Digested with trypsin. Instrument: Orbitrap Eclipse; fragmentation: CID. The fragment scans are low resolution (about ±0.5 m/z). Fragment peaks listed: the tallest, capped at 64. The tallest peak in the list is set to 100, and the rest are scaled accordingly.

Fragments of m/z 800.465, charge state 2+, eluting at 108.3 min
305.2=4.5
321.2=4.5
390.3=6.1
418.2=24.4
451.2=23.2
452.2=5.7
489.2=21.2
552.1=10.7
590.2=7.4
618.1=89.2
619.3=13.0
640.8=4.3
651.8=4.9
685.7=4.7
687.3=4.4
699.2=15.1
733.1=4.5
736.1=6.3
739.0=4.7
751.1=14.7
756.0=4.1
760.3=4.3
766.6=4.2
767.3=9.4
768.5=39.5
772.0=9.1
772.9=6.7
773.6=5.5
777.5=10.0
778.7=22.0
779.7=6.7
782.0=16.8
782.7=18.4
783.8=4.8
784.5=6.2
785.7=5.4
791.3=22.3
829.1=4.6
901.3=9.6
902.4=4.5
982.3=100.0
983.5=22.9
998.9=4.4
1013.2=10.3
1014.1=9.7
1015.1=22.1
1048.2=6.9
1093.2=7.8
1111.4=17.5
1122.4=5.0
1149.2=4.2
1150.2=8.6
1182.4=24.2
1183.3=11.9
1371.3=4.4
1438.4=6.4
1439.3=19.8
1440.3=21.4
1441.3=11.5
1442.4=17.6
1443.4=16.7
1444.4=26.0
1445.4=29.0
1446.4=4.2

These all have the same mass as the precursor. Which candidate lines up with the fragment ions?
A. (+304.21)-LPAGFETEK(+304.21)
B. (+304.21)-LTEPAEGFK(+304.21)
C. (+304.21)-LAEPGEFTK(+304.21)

Candidate C. Matching b and y ions: 5 for A, 5 for B and 13 for C.

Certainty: high, 99%
Explained peaks:
451.2: y1 +K(+304.21)
552.1: y2 +T
699.2: y3 +F
982.3: y6 +PGE
1111.4: y7 +E
1182.4: y8 +A
418.2: b1 +(+304.21)-L
489.2: b2 +A
618.1: b3 +E
901.3: b6 +PGE
590.2: a3
687.3: a4
791.3: parent-H2O^2
452.2: y1 iso1
902.4: b6 iso1
983.5: y6 iso1
1183.3: y8 iso1